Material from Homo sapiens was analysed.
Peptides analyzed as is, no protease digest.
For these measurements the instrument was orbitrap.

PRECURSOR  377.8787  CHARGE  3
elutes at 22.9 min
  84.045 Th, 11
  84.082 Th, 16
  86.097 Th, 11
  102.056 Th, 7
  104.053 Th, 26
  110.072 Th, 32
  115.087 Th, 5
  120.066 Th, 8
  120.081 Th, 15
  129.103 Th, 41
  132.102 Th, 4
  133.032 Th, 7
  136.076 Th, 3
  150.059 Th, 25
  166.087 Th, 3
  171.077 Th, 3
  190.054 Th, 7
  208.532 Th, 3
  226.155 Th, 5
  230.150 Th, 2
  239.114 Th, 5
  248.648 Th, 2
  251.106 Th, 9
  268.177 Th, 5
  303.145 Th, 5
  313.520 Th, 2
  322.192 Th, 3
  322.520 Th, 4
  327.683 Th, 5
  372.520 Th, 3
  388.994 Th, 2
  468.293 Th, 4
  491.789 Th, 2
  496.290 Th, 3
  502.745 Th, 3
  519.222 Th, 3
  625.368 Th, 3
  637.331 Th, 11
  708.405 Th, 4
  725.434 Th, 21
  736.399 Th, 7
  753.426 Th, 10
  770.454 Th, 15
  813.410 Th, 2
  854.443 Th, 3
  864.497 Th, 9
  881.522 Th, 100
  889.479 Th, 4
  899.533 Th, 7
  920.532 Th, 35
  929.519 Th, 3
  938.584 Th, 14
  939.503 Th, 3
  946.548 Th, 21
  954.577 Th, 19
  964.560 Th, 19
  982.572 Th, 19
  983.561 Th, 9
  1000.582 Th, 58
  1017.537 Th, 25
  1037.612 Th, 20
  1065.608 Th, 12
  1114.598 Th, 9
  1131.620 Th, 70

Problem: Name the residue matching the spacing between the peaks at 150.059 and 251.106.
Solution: The interval measures 101.047 and matches threonine (T), residue mass 101.048.

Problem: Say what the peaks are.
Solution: 150.06 is y1 +M | 251.11 is y2 +T | 327.68 is b5++ | 753.43 is b6 +V | 881.52 is b7 +K | 982.57 is b8 +T | 491.79 is b8++ | 637.33 is b5-NH3 | 736.40 is b6-NH3 | 864.50 is b7-NH3 | 964.56 is b8-H2O | 725.43 is a6 | 954.58 is a8 | 1131.62 is precursor | 84.08 is immonium K-NH3 | 104.05 is immonium M | 110.07 is immonium H | 120.08 is immonium F

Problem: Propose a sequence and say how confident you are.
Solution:
* RRFHGVKTM: very high

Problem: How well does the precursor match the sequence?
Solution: A theoretical m/z of 377.8783 puts the error at +1.0 ppm.

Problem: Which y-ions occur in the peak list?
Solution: y1 and y2.

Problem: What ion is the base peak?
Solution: The signal at m/z 881.522 corresponds to b7, namely the first 7 residues (RRFHGVK), charge 1+.

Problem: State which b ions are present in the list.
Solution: b5, b6, b7 and b8.